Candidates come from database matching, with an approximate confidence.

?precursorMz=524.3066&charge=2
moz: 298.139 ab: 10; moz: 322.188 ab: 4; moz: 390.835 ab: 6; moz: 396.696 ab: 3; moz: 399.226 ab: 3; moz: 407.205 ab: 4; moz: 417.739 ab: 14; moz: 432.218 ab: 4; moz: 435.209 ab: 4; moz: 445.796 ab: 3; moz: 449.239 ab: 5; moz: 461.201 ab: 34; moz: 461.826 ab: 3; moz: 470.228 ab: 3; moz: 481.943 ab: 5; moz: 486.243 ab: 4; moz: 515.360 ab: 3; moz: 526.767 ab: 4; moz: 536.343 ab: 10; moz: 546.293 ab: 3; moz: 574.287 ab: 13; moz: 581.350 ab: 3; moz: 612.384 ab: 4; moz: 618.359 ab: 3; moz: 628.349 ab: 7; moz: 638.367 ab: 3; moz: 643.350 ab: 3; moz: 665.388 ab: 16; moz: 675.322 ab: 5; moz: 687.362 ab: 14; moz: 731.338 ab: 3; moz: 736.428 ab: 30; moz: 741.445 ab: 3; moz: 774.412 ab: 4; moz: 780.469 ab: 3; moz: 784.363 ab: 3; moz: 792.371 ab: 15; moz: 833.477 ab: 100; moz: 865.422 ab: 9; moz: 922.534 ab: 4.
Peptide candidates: {"TIPAEYILK": "99%"}
Elemental formula: C50H82N10O14; Calculated monoisotopic mass: 1046.6012 Da; Precursor mass error: -2.4 ppm; Order not shown by the fragments: T1-I2, Y6-K9
Matched peaks:
| m/z | ion |
|---|---|
| 833.477 | y7 |
| 461.201 | int. PAEY |
| 736.428 | y6 |
| 665.388 | y5 |
| 574.287 | int. PAEYI |
| 536.343 | y4 |
| 298.139 | int. PAE |

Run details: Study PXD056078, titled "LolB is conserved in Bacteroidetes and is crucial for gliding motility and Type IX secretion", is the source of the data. The analysed material came from Flavobacterium johnsoniae. Proteolysis was carried out with trypsin. Spectra were acquired on timsTOF Pro.